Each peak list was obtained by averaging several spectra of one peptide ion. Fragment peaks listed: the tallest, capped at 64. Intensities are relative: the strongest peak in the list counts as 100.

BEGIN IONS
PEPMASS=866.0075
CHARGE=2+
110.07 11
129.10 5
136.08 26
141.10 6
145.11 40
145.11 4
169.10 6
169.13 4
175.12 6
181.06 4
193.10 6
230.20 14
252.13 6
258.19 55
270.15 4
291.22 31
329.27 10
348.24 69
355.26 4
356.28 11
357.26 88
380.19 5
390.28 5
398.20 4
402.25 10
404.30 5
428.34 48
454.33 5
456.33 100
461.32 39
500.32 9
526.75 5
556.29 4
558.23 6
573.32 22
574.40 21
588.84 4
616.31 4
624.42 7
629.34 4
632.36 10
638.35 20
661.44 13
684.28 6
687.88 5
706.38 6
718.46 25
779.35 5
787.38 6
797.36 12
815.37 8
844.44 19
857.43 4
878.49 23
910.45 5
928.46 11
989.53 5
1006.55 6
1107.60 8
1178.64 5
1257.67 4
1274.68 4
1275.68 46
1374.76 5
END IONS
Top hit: [iTRAQ4plex]-LVVPATQC[Carbamidomethyl]GSLIGK[iTRAQ4plex]
Reliability: 0.99
Chemical formula: C71[13C]6H135N19[15N]2O21S | Calculated mass: 1730.0004 Da
Ions assigned: y1 +K[iTRAQ4plex] = 291.22; y2 +G = 348.24; y3 +I = 461.32; y4 +L = 574.40; y5 +S = 661.44; y6 +G = 718.46; y7 +C[Carbamidomethyl] = 878.49; y8 +Q = 1006.55; y9 +T = 1107.60; y10 +A = 1178.64; y11 +P = 1275.68; y11++ = 638.35; y12 +V = 1374.76; y12++ = 687.88; b1 +[iTRAQ4plex]-L = 258.19; b2 +V = 357.26; b3 +V = 456.33; b5 +PA = 624.42; y8-NH3 = 989.53; y11-H2O = 1257.67; y11-H2O++ = 629.34; a1 = 230.20; a2 = 329.27; a3 = 428.34; PA-CO internal = 141.10; PA internal = 169.10; PAT-H2O internal = 252.13; PAT internal = 270.15; PATQ internal = 398.20; PATQC[Carbamidomethyl] internal = 558.23; cleaved tag = 145.11

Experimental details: The sample is from Plasmodium falciparum. Precursor fragmentation: HCD.